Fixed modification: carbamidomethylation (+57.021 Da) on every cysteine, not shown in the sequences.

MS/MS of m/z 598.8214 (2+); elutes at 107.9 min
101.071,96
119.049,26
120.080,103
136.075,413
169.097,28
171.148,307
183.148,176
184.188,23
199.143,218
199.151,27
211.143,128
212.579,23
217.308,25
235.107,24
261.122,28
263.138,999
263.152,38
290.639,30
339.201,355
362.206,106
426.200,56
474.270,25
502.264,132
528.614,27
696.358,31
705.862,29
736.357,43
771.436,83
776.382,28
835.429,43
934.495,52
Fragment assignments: 263.138 y2 | 426.200 y3 | 835.429 y7 | 199.143 b2 | 362.206 b3 | 771.436 b7 | 934.495 b8 | 171.148 a2 | 169.097 int AP | 183.148 int PL-CO | 211.143 int PL | 235.107 int YA | 261.122 int YP | 339.201 int PLQ | 502.264 int PLQY | 101.071 Imm-Q | 120.080 Imm-F | 136.075 Imm-Y
Interpretation: VVYAPLQYPF
Probability: 65%
Close rivals: something else (confidence 35%)
Measured neutral mass: 1195.628 Da

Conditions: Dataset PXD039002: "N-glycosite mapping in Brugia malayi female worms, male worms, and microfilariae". The specimen is from Brugia malayi. The sample: material: whole worms; time: adult female; treatment: PNGase F deglycosylation in 18O water; extract: total tryptic peptides (no enrichment). The digestion used trypsin. Fragmentation: HCD; instrument: Q Exactive.